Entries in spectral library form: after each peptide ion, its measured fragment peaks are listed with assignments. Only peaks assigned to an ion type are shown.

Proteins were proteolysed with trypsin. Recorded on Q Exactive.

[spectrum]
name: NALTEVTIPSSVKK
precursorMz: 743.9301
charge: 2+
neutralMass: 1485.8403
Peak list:
102.06/18 [immonium E]|129.10/257 [y1-H2O+]|130.09/25 [y1-NH3+]|147.11/78 [y1+]|157.10/18 [internal PS-CO]|158.09/459 [a2+]|167.08/21 [internal PS-H2O]|185.09/21 [internal PS]|186.09/493 [b2+]|187.14/24 [internal LT-CO]|
197.13/36 [internal LT-H2O]|201.12/28 [internal VT]|203.10/31 [internal TE-CO]|215.14/86 [internal LT]|228.17/31 [internal VK]|231.10/134 [internal TE]|254.11/79 [internal PSS-H2O]|271.18/18 [a3+]|272.12/82 [internal PSS]|275.21/140 [y2+]|
281.16/74 [b3-H2O+]|282.14/89 [b3-NH3+]|299.17/386 [b3+]|312.16/34 [internal TEV-H2O]|330.17/85 [internal TEV]|371.19/126 [internal PSSV]|382.21/39 [b4-H2O+]|383.20/29 [b4-NH3+]|400.22/42 [b4+]|461.31/46 [y4+]|
499.29/137 [internal PSSVK]|511.25/21 [b5-H2O+]|627.39/34 [y6-H2O+]|645.39/999 [y6+]|758.48/152 [y7+]|859.53/207 [y8+]|958.60/165 [y9+]|1188.69/291 [y11+]
Match confidence: secure

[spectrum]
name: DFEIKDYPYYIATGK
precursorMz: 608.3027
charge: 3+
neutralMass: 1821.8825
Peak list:
102.06/204 [immonium E]|120.08/713 [immonium F]|129.10/999 [y1-H2O+]|130.09/347 [y1-NH3+]|136.08/779 [immonium Y]|147.11/365 [y1+]|204.13/154 [y2+]|235.11/426 [a2+]|263.10/111 [b2+]|305.18/173 [y3+]|
358.21/49 [y4-H2O+]|376.22/137 [y4+]|392.15/168 [b3+]|449.24/42 [internal YIAT]|489.30/57 [y5+]|854.44/107 [y14++]|911.41/70 [b7+]
Match confidence: secure